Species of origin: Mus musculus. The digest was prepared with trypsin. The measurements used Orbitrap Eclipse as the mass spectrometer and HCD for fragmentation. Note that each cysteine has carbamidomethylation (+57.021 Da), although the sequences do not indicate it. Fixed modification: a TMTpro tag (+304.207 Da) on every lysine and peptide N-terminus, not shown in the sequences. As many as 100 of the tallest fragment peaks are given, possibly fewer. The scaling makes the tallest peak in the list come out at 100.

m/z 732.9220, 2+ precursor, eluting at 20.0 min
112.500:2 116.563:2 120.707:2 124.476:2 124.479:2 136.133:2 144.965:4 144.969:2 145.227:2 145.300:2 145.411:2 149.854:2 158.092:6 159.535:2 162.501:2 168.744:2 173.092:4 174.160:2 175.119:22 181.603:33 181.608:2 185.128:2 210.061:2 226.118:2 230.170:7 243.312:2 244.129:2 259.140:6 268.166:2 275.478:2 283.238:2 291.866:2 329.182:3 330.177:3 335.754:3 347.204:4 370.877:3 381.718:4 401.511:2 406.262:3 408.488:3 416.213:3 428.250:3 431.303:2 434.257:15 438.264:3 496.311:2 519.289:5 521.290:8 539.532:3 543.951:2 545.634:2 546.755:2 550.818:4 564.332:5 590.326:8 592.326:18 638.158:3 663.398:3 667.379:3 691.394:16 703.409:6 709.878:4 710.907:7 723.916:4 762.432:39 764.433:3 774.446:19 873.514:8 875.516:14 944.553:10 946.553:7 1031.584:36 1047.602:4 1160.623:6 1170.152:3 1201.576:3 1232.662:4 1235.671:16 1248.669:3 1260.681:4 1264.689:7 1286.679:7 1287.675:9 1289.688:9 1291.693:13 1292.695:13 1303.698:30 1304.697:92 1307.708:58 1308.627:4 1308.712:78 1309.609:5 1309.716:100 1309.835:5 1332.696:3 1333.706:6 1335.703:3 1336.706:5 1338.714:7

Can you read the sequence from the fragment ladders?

Neutral mass 1463.829 Da (precursor m/z 732.9220, 2+).

y series, C-terminal end first, starting from the mass of water plus a proton (19.018):
y1 175.119: +156.101 = R
y3 347.204: +172.085 = tentatively A + T, order unknown
y5 519.289: +172.085 = tentatively A + T, order unknown
y6 590.326: +71.037 = A
y7 703.409: +113.083 = L/I
y8 774.446: +71.037 = A
y9 873.514: +99.068 = V
y10 944.553: +71.039 = A
y11 1031.584: +87.031 = S
Step from the last y ion to MH+: 433.25 = E with the terminal +304.21

Stepping through the b ions from the N-terminus, beginning from a proton (1.007):
b1 434.257: +433.250 = E with the terminal +304.21
b2 521.290: +87.033 = S
b3 592.326: +71.036 = A
b4 691.394: +99.068 = V
b5 762.432: +71.038 = A
b6 875.516: +113.084 = L/I
b7 946.553: +71.037 = A
b8 1047.602: +101.049 = T

The complement of y 347.204 lies 71.04 from b 1047.602: A

Together the steps give ESAVALATA[172.085 Da]R, with each open stretch written as its mass. Leu and Ile weigh the same, so both are written L.

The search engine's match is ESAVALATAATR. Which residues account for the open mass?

The gap of 172.085 is AT, calculated 172.085.
Peptide mass: 1463.827 Da (calculated).

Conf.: 99%
Annotation: b5 = 762.432, y11 = 1031.584, y1 = 175.119, y8 = 774.446, b3 = 592.326, b4 = 691.394, b1 = 434.257, b6 = 875.516, y10 = 944.553, y6 = 590.326, y9 = 873.514, b2 = 521.290, b7 = 946.553, y2-NH3 = 259.140, y7 = 703.409, y1-NH3 = 158.092, y5 = 519.289, a3 = 564.332, b8 = 1047.602, precursor-H2O^2 = 723.916, y3 = 347.204, a4 = 663.398, a1 = 406.262, internal-SAVA = 329.182, y3-NH3 = 330.177, internal-ATA-H2O = 226.118, internal-ATA = 244.129